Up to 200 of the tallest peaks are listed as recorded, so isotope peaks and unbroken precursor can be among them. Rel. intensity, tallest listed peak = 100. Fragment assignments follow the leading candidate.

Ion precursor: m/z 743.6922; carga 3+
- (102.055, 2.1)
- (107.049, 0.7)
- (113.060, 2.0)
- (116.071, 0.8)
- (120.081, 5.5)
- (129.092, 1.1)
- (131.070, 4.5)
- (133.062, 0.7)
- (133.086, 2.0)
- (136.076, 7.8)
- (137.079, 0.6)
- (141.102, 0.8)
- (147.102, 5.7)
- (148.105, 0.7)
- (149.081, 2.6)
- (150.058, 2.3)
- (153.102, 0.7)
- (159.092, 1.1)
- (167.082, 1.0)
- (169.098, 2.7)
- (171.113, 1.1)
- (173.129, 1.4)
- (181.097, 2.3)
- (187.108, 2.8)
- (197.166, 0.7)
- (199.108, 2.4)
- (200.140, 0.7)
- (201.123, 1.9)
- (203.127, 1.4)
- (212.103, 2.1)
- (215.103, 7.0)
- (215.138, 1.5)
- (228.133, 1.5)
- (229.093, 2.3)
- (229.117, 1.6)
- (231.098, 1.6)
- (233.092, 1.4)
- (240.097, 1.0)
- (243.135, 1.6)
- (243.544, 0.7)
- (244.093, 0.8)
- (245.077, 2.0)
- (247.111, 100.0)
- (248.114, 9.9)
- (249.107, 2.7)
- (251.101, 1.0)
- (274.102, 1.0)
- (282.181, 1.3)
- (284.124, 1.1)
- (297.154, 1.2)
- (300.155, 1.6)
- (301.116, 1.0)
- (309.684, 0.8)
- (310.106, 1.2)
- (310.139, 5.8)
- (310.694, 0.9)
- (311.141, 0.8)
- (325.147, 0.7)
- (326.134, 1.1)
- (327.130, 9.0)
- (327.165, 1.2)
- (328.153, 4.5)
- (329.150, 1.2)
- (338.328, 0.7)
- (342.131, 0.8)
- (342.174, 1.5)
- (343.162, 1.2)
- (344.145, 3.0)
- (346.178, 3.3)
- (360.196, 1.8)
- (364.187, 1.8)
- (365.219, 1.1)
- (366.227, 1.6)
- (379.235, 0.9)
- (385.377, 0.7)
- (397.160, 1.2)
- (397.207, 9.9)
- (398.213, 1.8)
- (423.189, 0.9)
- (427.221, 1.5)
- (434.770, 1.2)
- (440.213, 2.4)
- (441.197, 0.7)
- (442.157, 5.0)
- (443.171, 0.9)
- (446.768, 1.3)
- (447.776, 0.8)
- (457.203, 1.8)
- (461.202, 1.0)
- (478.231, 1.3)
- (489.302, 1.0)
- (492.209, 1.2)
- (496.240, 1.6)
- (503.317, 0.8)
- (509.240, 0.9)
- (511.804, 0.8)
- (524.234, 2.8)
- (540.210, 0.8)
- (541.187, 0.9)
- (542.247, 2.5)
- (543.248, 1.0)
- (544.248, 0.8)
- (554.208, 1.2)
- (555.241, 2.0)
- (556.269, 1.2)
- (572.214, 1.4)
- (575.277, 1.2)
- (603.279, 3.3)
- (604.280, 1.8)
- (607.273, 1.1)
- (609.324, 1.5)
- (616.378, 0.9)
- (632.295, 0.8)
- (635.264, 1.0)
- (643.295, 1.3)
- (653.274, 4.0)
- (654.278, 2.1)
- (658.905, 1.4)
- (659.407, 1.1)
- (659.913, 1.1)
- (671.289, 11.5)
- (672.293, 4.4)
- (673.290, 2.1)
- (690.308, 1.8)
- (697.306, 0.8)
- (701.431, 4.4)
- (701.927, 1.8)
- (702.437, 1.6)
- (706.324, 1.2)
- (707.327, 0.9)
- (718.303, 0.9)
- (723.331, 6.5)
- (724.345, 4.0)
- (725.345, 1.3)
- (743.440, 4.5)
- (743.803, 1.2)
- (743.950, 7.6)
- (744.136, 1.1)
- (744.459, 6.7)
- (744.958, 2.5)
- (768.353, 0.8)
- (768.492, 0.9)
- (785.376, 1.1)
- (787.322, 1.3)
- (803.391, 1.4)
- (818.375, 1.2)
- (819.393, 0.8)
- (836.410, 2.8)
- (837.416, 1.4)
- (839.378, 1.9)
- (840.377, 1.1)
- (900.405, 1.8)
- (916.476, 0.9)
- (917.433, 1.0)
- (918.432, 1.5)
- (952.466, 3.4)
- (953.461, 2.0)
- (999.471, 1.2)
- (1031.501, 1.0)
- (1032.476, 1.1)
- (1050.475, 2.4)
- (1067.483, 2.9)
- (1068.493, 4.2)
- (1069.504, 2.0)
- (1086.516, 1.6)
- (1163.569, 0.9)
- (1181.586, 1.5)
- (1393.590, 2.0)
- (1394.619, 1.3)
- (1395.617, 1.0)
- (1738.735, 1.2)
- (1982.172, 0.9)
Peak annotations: 150.06 is y1+ +M; 247.11 is y2+ +P; 360.20 is y3+ +I; 215.10 is b2+ +VD; 344.15 is b3+ +E; 441.20 is b4+ +P; 542.25 is b5+ +T; 671.29 is b6+ +E; 839.38 is b8+ +PA; 952.47 is b9+ +L; 1067.48 is b10+ +D; 326.13 is b3-H2O+; 423.19 is b4-H2O+; 524.23 is b5-H2O+; 653.27 is b6-H2O+; 187.11 is a2+; 643.30 is a6+; 141.10 is int PA-CO; 169.10 is int PA; 171.11 is int PT-CO; 173.13 is int SI-CO; 181.10 is int PT-H2O; 199.11 is int PT; 201.12 is int SI; 212.10 is int PN; 229.12 is int LD; 231.10 is int TE; 233.09 is int YS-H2O; 245.08 is int DE; 251.10 is int YS; 282.18 is int PAL; 300.16 is int ALD; 310.14 is int EPT-H2O; 327.13 is int DPN; 328.15 is int EPT; 342.13 is int DEP; 343.16 is int NDL; 346.18 is int LYS-H2O; 364.19 is int LYS; 397.21 is int PALD; 440.21 is int LDPN; 442.16 is int DPND; 496.24 is int PTEPA; 603.28 is int PNDLY; 609.32 is int PTEPAL; 690.31 is int PNDLYS; 102.06 is E immonium; 136.08 is Y immonium; 137.08 is Y immonium M+1; 248.11 is y2+ M+1; 311.14 is int EPT-H2O M+1; 398.21 is int PALD M+1; 543.25 is b5+ M+1; 604.28 is int PNDLY M+1; 654.28 is b6-H2O+ M+1; 672.29 is b6+ M+1; 840.38 is b8+ M+1; 953.46 is b9+ M+1
Best match: VDEPTEPALDPNDLYSIIPM
Assignment confidence: confident
Mods: none | Calculated monoisotopic mass: 2228.0559 Da | Precursor error: -0.5 ppm | Intensity explained: 59% | Bond coverage: 11 of 19 | Order not shown by the fragments: V1-D2, P7-A8, P11-I17

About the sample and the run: Protein cleavage by trypsin. Recorded with HCD fragmentation (instrument: Q Exactive HF).